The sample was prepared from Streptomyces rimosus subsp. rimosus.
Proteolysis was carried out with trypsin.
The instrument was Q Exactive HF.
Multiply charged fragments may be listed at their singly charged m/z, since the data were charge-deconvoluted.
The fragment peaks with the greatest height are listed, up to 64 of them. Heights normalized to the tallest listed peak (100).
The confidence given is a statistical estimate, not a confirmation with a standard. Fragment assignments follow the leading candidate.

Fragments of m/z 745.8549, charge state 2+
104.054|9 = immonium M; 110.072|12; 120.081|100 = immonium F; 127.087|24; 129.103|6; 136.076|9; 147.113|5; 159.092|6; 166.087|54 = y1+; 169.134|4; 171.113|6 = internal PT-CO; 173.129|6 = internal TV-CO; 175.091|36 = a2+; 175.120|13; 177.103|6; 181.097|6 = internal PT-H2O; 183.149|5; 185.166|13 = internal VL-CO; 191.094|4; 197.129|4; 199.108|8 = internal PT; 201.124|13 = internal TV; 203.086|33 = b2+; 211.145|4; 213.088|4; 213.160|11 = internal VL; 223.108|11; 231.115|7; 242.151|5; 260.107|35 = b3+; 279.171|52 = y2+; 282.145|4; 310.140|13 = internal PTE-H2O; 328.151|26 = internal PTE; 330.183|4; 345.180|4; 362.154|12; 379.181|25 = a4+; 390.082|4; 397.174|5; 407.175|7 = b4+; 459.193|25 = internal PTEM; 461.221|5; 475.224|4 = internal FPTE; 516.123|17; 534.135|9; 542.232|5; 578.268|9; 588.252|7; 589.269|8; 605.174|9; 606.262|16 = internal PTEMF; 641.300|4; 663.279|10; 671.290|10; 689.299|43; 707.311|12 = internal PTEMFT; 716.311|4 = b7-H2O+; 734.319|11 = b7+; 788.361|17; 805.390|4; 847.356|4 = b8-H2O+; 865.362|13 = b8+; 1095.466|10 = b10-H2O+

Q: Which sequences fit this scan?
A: AMGFPTEMFTVLF
Reliability: 0.99

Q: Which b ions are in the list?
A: b2, b3, b4, b7 and b8.

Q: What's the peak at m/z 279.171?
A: Ion y2+ is the peak at m/z 279.171: the last 2 residues (LF), charge 1+.